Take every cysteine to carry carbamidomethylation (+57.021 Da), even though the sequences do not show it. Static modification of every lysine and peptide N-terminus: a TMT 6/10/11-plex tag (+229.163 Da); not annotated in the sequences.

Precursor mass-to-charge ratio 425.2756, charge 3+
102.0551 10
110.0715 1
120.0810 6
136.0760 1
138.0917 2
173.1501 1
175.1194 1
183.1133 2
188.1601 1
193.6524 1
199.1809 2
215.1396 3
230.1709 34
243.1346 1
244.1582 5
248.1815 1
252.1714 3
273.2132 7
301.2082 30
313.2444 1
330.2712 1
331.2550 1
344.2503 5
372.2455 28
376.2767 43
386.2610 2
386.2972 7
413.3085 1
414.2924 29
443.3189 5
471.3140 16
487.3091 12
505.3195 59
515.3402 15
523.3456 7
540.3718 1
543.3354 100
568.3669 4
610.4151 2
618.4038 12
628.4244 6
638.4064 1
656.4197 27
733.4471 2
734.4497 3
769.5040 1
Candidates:
1) AIELLEK 0.99
Modifications: only the fixed ones
Matched intensity: 80%
Measured neutral mass: 1272.805 Da
Order not fixed by the main ion series: none
Fragment assignments:
102.0551 10 imm E
110.0715 1 unknown
120.0810 6 unknown
136.0760 1 unknown
138.0917 2 unknown
173.1501 1 unknown
175.1194 1 unknown
183.1133 2 unknown
188.1601 1 unknown
193.6524 1 unknown
199.1809 2 unknown
215.1396 3 internal-IE-28
230.1709 34 cleaved tag
243.1346 1 internal-IE
244.1582 5 y2-18^2
248.1815 1 unknown
252.1714 3 unknown
273.2132 7 a1
301.2082 30 b1
313.2444 1 unknown
330.2712 1 unknown
331.2550 1 unknown
344.2503 5 unknown
372.2455 28 unknown
376.2767 43 y1
386.2610 2 unknown
386.2972 7 a2
413.3085 1 unknown
414.2924 29 b2
443.3189 5 unknown
471.3140 16 unknown
487.3091 12 y6^2
505.3195 59 y2
515.3402 15 a3
523.3456 7 unknown
540.3718 1 unknown
543.3354 100 b3
568.3669 4 unknown
610.4151 2 unknown
618.4038 12 y3
628.4244 6 a4
638.4064 1 b4-18
656.4197 27 b4
733.4471 2 unknown
734.4497 3 unknown
769.5040 1 b5

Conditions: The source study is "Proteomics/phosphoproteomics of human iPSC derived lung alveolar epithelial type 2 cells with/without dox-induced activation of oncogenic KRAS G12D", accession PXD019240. The biological material was derived from Homo sapiens. Proteolysis: trypsin. Acquisition was done on Q Exactive HF-X. Fragment peaks have been charge-reduced to 1+ wherever their charge could be determined.